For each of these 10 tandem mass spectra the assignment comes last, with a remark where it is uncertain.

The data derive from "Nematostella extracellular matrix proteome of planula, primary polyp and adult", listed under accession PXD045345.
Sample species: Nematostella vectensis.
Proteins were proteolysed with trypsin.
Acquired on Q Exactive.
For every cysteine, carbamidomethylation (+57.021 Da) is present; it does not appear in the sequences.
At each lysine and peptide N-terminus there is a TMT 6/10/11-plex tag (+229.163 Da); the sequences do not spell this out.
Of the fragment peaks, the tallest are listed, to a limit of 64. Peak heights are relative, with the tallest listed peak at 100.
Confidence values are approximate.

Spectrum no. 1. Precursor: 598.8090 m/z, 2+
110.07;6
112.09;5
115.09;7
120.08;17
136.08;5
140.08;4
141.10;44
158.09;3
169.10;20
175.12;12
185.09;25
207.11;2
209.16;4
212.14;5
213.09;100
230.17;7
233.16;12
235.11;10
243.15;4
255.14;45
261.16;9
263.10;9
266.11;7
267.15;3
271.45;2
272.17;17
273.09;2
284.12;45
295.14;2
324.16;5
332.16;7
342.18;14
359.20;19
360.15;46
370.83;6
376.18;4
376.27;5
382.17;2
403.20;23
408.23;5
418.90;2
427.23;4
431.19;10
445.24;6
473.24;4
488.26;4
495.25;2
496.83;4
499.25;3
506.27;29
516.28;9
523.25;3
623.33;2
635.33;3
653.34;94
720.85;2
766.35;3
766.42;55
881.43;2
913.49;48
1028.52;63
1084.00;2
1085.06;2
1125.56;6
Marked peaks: -
Peptide call: unassigned

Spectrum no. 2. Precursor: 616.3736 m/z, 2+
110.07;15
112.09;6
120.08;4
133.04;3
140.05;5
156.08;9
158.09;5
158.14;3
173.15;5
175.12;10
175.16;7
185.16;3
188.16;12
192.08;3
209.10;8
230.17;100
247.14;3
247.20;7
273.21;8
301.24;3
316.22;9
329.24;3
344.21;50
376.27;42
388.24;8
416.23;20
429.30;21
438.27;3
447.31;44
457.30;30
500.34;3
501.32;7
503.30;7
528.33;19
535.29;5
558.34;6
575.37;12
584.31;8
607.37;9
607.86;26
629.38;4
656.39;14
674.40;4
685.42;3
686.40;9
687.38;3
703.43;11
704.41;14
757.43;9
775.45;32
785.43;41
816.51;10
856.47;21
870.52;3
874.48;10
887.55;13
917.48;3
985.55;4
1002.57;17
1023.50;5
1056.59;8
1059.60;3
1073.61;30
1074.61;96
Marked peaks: y1 +K (376.27); y2 +A (447.31); y4 +QE (704.41); y5 +A (775.45); b1 +N (344.21); b2 +I (457.30); b3 +A (528.33); b4 +Q (656.39); b5 +E (785.43); b6 +A (856.47); y3-H2O (558.34); y4-H2O (686.40); y4-NH3 (687.38); y5-H2O (757.43); y6-H2O (870.52); a1 (316.22); a2 (429.30); a3 (500.34); prec-H2O++ (607.37); prec-NH3++ (607.86); cleaved tag (230.17)
Peptide call: NIAQEAK, 0.85
PTMs: only the fixed ones
Elemental formula: C48[13C]8H96N12[15N]2O16
Monoisotopic mass: 1230.7338 Da
Organism: Nematostella vectensis

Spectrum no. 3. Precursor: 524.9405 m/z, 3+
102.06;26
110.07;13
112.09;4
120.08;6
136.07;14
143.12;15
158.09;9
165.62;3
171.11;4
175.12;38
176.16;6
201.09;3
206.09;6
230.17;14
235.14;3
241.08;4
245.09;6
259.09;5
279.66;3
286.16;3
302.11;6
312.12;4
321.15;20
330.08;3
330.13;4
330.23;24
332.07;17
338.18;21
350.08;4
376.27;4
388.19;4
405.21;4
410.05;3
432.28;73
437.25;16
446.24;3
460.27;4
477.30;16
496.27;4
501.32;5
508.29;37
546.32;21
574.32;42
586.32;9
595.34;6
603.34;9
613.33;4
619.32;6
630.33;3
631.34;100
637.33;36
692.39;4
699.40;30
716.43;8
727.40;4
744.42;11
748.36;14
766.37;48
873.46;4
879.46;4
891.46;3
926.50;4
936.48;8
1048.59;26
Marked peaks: -
Peptide call: no peptide assigned

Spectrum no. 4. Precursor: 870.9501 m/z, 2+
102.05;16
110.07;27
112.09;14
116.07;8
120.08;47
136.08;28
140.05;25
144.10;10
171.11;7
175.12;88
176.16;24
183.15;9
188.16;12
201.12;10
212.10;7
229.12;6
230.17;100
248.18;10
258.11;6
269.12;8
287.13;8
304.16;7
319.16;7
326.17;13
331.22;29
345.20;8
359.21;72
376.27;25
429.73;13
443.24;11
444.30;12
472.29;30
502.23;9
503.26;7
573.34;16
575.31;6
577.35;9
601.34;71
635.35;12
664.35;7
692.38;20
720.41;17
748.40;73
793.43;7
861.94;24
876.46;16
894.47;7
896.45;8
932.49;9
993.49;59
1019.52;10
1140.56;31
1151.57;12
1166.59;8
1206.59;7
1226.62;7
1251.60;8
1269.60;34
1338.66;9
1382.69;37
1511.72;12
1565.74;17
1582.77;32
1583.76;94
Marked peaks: y1 +R (175.12); y2 +E (304.16); y5 +TAV (575.31); y8 +SSF (896.45); y9 +P (993.49); y10 +F (1140.56); y11 +E (1269.60); y12 +L (1382.69); b1 +E (359.21); b2 +L (472.29); b3 +E (601.34); b4 +F (748.40); b6 +PS (932.49); b7 +S (1019.52); b8 +F (1166.59); b10 +TA (1338.66); y2-NH3 (287.13); y11-H2O (1251.60); a1 (331.22); a2 (444.30); a3 (573.34); a4 (720.41); prec-H2O++ (861.94); int. AV (171.11); int. VE-CO (201.12); int. VE (229.12); immonium E (102.05); immonium R-NH3 (112.09); immonium F (120.08); cleaved tag (230.17)
Peptide call: ELEFPSSFTAVER, 0.99
PTMs: only the fixed ones
Elemental formula: C76[13C]4H122N17[15N]O25
Monoisotopic mass: 1739.8933 Da
Organism: Nematostella vectensis

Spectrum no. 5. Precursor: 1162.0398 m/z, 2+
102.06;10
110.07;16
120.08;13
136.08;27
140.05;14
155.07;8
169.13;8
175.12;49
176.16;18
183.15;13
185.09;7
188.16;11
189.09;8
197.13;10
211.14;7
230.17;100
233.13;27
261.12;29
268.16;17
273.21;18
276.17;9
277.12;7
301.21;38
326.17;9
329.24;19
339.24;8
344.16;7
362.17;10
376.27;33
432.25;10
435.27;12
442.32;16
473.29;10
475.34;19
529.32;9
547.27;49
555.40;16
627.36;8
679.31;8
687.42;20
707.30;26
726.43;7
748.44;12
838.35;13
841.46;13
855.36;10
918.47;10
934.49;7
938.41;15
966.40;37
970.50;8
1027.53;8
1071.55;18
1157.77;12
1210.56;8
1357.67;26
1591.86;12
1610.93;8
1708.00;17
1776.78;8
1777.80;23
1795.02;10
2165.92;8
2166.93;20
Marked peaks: y1 +R (175.12); y3 +FI (435.27); y6 +AIE (748.44); y8 +GE (934.49); y11 +PYY (1357.67); b1 +A (301.21); b2 +M (432.25); b3 +D (547.27); b4 +C (707.30); b5 +M (838.35); b6 +Q (966.40); a1 (273.21); a4 (679.31); a6 (938.41); immonium E (102.06); immonium F (120.08); immonium Y (136.08); cleaved tag (230.17)
Peptide call: AMDCMQPYYGEAIEFIR, 0.98
PTMs: only the fixed ones
Elemental formula: C100[13C]4H156N23[15N]O30S3
Monoisotopic mass: 2322.0686 Da
Organism: Nematostella vectensis

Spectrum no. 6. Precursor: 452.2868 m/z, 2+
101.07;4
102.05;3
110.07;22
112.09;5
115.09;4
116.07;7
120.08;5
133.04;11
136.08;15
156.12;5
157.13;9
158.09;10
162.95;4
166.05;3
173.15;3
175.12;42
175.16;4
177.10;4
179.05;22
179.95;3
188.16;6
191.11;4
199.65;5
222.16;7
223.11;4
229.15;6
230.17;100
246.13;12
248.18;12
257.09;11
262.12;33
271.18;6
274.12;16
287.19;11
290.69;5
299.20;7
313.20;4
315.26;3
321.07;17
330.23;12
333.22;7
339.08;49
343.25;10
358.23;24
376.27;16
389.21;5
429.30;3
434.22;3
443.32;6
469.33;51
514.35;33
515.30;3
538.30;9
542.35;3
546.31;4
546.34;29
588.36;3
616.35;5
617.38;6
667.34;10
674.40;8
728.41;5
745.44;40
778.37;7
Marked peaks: -
Peptide call: none found

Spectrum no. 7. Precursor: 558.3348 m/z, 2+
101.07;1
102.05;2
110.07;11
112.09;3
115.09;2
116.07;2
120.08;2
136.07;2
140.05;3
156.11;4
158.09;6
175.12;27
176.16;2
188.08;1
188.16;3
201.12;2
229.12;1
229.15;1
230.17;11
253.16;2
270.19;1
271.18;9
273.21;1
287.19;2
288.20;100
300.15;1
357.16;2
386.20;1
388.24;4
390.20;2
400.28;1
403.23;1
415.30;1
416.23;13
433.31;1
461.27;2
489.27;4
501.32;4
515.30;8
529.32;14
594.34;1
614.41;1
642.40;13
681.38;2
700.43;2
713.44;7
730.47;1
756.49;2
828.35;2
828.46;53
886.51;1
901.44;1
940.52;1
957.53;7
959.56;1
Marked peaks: y1 +R (175.12); y2 +L (288.20); y3 +D (403.23); y6 +LLA (700.43); b1 +G (287.19); b2 +E (416.23); b3 +L (529.32); b4 +L (642.40); b5 +A (713.44); b6 +D (828.46); y1-NH3 (158.09); y2-H2O (270.19); y2-NH3 (271.18); y3-NH3 (386.20); a2 (388.24); a3 (501.32); a4 (614.41); int. DL-CO (201.12); int. DL (229.12); int. LAD (300.15); immonium E (102.05); immonium R-NH3 (112.09); cleaved tag (230.17)
Peptide call: GELLADLR, 0.95
PTMs: only the fixed ones
Elemental formula: C46[13C]4H87N12[15N]O15
Monoisotopic mass: 1114.6549 Da
Organism: Nematostella vectensis

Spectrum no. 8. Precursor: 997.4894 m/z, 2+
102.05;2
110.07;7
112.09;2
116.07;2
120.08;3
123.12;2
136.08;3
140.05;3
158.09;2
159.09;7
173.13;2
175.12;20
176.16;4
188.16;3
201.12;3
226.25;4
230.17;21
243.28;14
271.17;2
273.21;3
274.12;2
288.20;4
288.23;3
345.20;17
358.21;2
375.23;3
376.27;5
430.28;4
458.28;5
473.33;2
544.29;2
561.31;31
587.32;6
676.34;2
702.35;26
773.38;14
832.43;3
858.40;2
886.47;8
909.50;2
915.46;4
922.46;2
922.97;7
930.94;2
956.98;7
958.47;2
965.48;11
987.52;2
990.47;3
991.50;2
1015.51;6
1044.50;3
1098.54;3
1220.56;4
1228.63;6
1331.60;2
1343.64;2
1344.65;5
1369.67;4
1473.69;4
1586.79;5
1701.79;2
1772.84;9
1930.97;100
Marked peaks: y1 +R (175.12); y2 +L (288.20); y3 +S (375.23); y4 +W (561.31); y5 +D (676.34); y7 +GV (832.43); b1 +D (345.20); b2 +L (458.28); b3 +E (587.32); b4 +D (702.35); b5 +A (773.38); b6 +L (886.47); b7 +E (1015.51); y1-NH3 (158.09); y2-NH3 (271.17); y3-NH3 (358.21); y4-NH3 (544.29); y8-CH4SO (915.46); y9-CH4SO (1044.50); y11-CH4SO (1228.63); b11-CH4SO (1369.67); a2 (430.28); a7 (987.52); prec-CH4SO++ (965.48); immonium E (102.05); immonium R-NH3 (112.09); immonium W (159.09); cleaved tag (230.17)
Peptide call: DLEDALEM[Oxidation]GVDWSLR, 0.99
PTMs: oxidation on M8
Elemental formula: C83[13C]4H137N20[15N]O30S
Monoisotopic mass: 1992.9665 Da
Organism: Nematostella vectensis

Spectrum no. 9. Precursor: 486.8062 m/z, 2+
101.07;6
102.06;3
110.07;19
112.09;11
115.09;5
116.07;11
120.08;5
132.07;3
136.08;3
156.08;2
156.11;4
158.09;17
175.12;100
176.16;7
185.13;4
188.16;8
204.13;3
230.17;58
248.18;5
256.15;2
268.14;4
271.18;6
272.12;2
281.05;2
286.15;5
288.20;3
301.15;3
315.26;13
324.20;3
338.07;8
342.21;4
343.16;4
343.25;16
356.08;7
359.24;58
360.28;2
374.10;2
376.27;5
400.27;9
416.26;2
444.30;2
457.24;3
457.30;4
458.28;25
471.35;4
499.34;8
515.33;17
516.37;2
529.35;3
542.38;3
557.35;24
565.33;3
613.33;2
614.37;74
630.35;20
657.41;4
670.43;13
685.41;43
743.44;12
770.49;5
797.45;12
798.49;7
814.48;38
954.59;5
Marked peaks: y1 +R (175.12); y2 +I (288.20); y3 +A (359.24); y6 +GVD (630.35); b1 +I (343.25); b2 +G (400.27); b3 +V (499.34); b4 +D (614.37); b5 +A (685.41); b6 +I (798.49); y1-NH3 (158.09); y2-NH3 (271.18); y3-NH3 (342.21); y4-NH3 (457.24); y6-NH3 (613.33); a1 (315.26); a3 (471.35); a5 (657.41); a6 (770.49); int. AI (185.13); int. GVD (272.12); int. GVDA (343.16); immonium R-NH3 (112.09); cleaved tag (230.17)
Peptide call: IGVDAIR, 0.45 / LGVDALR, 0.45
The sequence fits with Ile and with Leu.

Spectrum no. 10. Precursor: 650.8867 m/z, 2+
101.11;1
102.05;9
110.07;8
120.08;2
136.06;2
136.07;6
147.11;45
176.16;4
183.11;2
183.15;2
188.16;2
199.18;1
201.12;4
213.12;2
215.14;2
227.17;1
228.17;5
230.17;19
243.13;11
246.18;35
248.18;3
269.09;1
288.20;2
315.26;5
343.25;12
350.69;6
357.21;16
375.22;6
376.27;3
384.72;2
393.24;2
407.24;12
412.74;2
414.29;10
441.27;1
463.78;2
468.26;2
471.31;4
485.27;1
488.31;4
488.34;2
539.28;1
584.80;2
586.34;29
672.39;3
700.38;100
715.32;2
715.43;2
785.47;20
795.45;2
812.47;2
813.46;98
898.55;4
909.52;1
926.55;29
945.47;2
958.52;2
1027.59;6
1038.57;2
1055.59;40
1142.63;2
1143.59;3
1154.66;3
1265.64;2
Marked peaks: -
Peptide call: no peptide assigned